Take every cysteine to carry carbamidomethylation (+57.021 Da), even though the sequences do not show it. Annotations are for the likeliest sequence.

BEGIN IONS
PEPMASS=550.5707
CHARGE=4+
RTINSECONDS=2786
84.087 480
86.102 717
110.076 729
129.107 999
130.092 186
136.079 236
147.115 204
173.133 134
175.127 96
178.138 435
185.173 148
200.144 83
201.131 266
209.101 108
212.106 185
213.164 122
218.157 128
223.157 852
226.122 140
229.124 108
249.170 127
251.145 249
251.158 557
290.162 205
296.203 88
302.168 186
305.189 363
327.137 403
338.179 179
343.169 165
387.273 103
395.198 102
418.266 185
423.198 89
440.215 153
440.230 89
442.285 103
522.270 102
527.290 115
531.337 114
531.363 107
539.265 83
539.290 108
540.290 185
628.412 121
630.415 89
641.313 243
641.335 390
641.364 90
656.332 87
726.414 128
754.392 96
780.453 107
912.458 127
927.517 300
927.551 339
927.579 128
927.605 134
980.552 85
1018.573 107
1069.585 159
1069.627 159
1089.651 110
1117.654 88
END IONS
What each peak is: 387.273 [y3], 628.412 [y6], 927.551 [y9], 527.290 [b5], 641.335 [b6], 136.079 [imm Y]
Proposed peptide: RIEAGNIYINKPTTGAIVLR [0.90]
Formula: C98H167N29O28 | Theoretical neutral mass: 2198.2535 Da | Error: +0.1 ppm | Explained intensity: 10% | Observed mass: 2198.254 Da | Order not shown by the fragments: R1-G5, I7-K11, P12-T14, G15-I17, V18-R20
Likely interfering peptide: HISIKPNDLVIISAK, 3+, precursor 550.00. Ions: 147.115 [y1], 251.145 [b2], 338.179 [b3], 418.266 [y4], 630.415 [y6], 1018.573 [b9], 1069.627 [y10]

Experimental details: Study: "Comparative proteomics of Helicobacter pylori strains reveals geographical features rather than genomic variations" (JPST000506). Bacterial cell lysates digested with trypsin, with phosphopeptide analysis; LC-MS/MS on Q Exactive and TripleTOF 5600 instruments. Sample conditions: organism: Helicobacter pylori. The proteins had been digested by trypsin.